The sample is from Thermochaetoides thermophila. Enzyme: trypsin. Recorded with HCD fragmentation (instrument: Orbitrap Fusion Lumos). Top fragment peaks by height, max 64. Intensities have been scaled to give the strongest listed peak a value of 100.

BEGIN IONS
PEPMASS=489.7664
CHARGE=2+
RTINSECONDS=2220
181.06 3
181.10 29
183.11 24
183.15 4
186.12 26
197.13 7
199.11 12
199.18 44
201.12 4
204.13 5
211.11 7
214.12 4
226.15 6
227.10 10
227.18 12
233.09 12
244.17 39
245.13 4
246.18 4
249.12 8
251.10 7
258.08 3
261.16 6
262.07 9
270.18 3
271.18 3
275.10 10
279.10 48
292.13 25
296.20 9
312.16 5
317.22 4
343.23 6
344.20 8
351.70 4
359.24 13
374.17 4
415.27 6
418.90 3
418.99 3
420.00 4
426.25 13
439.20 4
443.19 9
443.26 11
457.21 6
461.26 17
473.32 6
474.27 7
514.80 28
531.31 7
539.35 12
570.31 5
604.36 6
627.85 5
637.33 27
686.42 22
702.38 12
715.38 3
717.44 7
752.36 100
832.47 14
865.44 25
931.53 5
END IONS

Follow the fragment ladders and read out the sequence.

Converting the precursor at m/z 489.7664 (2+) to neutral mass gives 977.518 Da.

Here is the y series, read from the C-terminus and starting from water plus a proton (19.018):
y ion 359.24: +340.22 = residues not identified by this step
y ion 474.27: +115.03 = D
y ion 637.33: +163.06 = Y
y ion 752.36: +115.03 = D
y ion 865.44: +113.08 = L/I
Gap from the last y ion to MH+: 113.09 = L/I

Sequence with mass gaps: LLDYD<340.22>. Each L may be isoleucine.

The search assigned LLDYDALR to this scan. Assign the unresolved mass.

340.22 Da is ALR, whose residues add up to 340.222.
The whole peptide comes to 977.518 Da, against 977.518 measured.

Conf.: very high, 99%
Assigned peaks: 359.24 [y3+]; 474.27 [y4+]; 637.33 [y5+]; 752.36 [y6+]; 865.44 [y7+]; 227.18 [b2+]; 271.18 [y2-NH3+]; 199.18 [a2+]